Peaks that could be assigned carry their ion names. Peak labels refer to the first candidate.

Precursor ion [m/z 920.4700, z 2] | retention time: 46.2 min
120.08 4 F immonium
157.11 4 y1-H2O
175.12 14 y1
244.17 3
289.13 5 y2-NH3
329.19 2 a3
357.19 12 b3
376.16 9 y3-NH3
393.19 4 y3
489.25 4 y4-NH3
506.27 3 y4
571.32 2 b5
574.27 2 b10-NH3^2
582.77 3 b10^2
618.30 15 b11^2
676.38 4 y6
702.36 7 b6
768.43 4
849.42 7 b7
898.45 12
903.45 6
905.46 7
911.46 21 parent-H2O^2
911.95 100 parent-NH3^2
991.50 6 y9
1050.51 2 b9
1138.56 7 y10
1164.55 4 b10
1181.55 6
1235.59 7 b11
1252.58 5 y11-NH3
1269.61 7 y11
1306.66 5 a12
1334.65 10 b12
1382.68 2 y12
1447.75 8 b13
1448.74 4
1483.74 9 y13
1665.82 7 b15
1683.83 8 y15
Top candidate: RAETLMFSNNAVISMR
Match confidence: 99%
Modified residues: none | Error: +6.7 ppm | From protein: G protein-activated inward rectifier potassium channel 4 (KCNJ5, P48544) | Residues: 196-211 | Precursor neutral mass: 1838.925 Da | Residues the ladder does not order: A2-E3, S8-N9, S14-M15

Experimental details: The sample was taken from Homo sapiens. Proteins were cut into peptides with trypsin. Tandem mass spectra were obtained by HCD.